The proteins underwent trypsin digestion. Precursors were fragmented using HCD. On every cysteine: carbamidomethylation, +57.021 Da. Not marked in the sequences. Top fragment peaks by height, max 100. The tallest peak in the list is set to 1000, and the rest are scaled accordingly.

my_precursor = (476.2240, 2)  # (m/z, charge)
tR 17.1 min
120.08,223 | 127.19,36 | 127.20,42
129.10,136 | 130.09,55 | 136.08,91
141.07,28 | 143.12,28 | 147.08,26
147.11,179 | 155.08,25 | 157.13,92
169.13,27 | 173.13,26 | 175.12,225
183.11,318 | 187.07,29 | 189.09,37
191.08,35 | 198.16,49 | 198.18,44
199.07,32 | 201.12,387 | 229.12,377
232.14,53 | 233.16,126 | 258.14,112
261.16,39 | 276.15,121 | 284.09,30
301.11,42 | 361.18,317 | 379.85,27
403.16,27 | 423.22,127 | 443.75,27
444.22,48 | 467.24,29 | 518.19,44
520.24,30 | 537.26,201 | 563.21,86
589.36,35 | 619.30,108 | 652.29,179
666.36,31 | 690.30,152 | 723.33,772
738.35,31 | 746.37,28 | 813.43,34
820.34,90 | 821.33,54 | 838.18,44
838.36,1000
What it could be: {"LDADNFEK": "almost certain"}
Modifications: none
Precursor mass error: -1.1 ppm
Matched intensity: 62%
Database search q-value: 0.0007
Precursor neutral mass: 950.433 Da
Stretches of unproven order: none
Peak labels:
838.36,y7
723.33,y6
201.12,a2
229.12,b2
120.08,immonium F
537.26,y4
652.29,y5
147.11,y1
129.10,y1-H2O
423.22,y3
276.15,y2
258.14,y2-H2O
820.34,y7-H2O
130.09,y1-NH3
821.33,y7-NH3
301.11,internal-ADN
520.24,y4-NH3
187.07,internal-DA